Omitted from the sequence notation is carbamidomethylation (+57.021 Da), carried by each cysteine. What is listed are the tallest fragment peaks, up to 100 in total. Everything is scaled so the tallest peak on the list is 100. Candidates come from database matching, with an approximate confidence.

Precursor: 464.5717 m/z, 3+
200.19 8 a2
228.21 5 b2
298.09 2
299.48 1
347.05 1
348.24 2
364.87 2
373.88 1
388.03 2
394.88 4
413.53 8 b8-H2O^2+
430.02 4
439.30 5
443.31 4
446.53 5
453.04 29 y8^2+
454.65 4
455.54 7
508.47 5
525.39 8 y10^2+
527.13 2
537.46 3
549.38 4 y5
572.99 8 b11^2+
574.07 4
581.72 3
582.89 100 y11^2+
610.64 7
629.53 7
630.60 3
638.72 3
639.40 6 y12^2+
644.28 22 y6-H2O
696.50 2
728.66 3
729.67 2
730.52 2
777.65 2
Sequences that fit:
#1 NIDGSKDISDVTK | 99%
Modified residues: none; Chemical formula: C57H98N16O24; Theoretical neutral mass: 1390.6940 Da; Error: -0.5 ppm; Matched intensity: 68%; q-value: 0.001; From protein: Adenylate kinase (adk, P65201); Organism: Staphylococcus aureus

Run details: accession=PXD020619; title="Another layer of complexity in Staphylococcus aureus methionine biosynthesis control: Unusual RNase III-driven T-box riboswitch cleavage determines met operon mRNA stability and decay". organism=Staphylococcus aureus subsp. aureus str. Newman. Conditions of this sample: strain: Newman; material: cells; medium: chemically defined medium without methionine; treatment: methionine addition after methionine deprivation; dose: 10 mM methionine. Proteins were cut into peptides with trypsin. Low-resolution MS/MS; allow 0.5 m/z on fragment masses.